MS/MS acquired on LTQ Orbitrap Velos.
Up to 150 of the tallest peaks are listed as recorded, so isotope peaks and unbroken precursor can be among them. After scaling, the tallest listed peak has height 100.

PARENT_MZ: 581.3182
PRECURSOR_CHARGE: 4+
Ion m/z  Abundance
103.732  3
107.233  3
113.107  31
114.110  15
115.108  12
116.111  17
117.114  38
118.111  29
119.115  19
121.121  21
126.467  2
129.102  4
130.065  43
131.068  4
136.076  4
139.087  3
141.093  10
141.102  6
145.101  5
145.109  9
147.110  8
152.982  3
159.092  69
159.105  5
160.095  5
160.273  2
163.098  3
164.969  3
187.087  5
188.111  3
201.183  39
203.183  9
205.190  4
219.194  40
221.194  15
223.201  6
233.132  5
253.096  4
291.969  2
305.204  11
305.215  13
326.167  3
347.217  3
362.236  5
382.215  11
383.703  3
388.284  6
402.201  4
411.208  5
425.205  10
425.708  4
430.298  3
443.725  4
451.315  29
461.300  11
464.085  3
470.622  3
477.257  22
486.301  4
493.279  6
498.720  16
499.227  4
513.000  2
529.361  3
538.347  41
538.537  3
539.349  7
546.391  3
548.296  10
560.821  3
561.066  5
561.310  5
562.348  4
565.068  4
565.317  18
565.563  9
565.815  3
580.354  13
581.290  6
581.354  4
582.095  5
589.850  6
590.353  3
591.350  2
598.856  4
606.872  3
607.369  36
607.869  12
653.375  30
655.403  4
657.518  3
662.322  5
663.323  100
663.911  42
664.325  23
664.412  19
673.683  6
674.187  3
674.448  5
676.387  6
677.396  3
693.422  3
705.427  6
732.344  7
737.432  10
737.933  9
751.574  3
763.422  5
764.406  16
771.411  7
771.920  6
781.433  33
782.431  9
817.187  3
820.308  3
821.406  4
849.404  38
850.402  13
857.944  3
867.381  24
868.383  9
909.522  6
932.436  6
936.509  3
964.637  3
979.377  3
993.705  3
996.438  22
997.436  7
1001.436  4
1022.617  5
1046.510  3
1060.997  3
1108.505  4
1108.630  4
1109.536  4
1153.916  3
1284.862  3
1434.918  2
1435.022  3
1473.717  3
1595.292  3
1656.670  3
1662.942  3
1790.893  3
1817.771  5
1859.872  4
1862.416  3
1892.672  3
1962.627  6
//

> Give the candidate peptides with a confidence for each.
  [+304.2054]-GDADWM[+15.9949]LK[+304.2054]QDSK[+304.2054] 99%

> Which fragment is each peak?
113.107: tag reporter, 114.110: tag reporter, 115.108: tag reporter, 116.111: tag reporter, 117.114: tag reporter, 118.111: tag reporter, 119.115: tag reporter, 121.121: tag reporter, 159.092: Imm-W, 160.095: Imm-W isotope, 305.215: tag ion, 362.236: b_1, 382.215: y_4-H2O 2+, 451.315: y_1, 477.257: b_2, 538.347: y_2, 539.349: y_2 isotope, 546.391: int(LK[+304.2054]), 548.296: b_3, 565.317: p-CH4SO 4+, 565.563: p-CH4SO 4+ isotope, 565.815: p-CH4SO 4+ 2nd isotope, 598.856: y_5-NH3 2+, 607.369: y_5 2+, 607.869: y_5 2+ isotope, 653.375: y_3, 655.403: y_6-NH3 2+, 663.323: b_4, 663.911: y_6 2+, 664.325: b_4 isotope, 664.412: y_6 2+ isotope, 674.448: int(LK[+304.2054]Q), 676.387: int(K[+304.2054]QD), 677.396: int(K[+304.2054]QD) isotope, 693.422: int(M[+15.9949]LK[+304.2054]), 705.427: y_7-CH4SO 2+, 737.432: y_7 2+, 737.933: y_7 2+ isotope, 763.422: y_4-H2O, 764.406: y_4-NH3, 771.411: b_8 2+, 771.920: b_8 2+ isotope, 781.433: y_4, 782.431: y_4 isotope, 821.406: a_5, 849.404: b_5, 850.402: b_5 isotope, 932.436: b_6-CH4SO, 996.438: b_6, 997.436: b_6 isotope

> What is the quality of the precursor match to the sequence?
theoretical_mz=581.3186; error=-0.7 ppm.

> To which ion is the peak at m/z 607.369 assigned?
It is y_5 2+ at m/z 607.369: the last 5 residues (KQDSK), charge 2+.